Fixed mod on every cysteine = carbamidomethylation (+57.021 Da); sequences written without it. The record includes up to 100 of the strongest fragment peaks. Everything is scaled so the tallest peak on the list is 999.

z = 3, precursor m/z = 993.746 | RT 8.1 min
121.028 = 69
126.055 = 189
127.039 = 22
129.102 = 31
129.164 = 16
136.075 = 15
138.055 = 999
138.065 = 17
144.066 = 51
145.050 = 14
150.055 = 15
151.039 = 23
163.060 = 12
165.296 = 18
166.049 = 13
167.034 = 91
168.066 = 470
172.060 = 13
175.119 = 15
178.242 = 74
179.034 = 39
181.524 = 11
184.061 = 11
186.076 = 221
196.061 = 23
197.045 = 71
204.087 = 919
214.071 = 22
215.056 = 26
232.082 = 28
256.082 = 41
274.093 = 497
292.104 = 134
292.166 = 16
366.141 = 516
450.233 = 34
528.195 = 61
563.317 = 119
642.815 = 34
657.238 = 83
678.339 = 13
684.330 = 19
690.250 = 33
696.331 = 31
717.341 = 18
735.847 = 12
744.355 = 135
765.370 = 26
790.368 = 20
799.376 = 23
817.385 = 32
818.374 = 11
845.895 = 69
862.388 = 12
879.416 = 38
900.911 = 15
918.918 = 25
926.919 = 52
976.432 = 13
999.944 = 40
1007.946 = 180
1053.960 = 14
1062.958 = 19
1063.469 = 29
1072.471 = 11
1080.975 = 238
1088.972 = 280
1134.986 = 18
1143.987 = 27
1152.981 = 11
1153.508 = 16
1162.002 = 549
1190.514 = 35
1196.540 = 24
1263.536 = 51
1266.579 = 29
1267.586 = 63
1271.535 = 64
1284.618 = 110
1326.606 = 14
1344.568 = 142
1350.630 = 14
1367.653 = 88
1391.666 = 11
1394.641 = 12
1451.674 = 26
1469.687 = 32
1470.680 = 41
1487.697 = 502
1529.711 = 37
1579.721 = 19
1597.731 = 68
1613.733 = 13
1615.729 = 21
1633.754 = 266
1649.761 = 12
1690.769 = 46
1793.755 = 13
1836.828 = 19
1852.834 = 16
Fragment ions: y1 (175.119), y4 (450.233), y5 (563.317), y6 (678.339), y7 (765.370), y8 (879.416), b2 (292.166), y8-NH3 (862.388), y9-NH3 (976.432), b7-H2O (817.385), b7-NH3 (818.374), HexNAc fragment oxonium (138.055), HexNAc fragment oxonium (144.066), HexNAc-2H2O oxonium (168.066), HexNAc-H2O oxonium (186.076), HexNAc oxonium (204.087), NeuAc-H2O oxonium (274.093), NeuAc oxonium (292.104), HexHexNAc oxonium (366.141), Hex2HexNAc oxonium (528.195), Y0 2+ (642.815), HexHexNAcNeuAc oxonium (657.238), Y1 2+ (744.355), Y2 2+ (845.895), Y2+Fuc 2+ (918.918), Y3 2+ (926.919), Y4 2+ (1007.946), Y5 2+ (1088.972), Y0 (1284.618), Y1 (1487.697), Y1+Fuc (1633.754), Y2 (1690.769), Y2+Fuc (1836.828), Y3 (1852.834), immonium Y (136.075)
Match: YKN[Glycan:HexNAc3Hex4Fuc1NeuAc1]NSDISSTR
Probability correct: 90%
Elemental formula: C117H191N21O68
Explained intensity: 68%
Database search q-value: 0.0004
Source protein: Immunoglobulin heavy constant mu (IGHM, P01871)
Protein positions: 44-54

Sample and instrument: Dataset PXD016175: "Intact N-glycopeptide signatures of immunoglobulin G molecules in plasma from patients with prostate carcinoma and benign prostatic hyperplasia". The sample was obtained from Homo sapiens. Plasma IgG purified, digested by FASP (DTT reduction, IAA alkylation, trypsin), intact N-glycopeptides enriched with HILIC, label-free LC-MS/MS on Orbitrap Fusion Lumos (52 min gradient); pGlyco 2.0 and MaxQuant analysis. Sample details: material: blood plasma, purified IgG; clinical group: prostate carcinoma; extract: HILIC N-glycopeptide enrichment. Enzyme used for proteolysis: trypsin. Spectra from Orbitrap Fusion Lumos, fragmentation method HCD.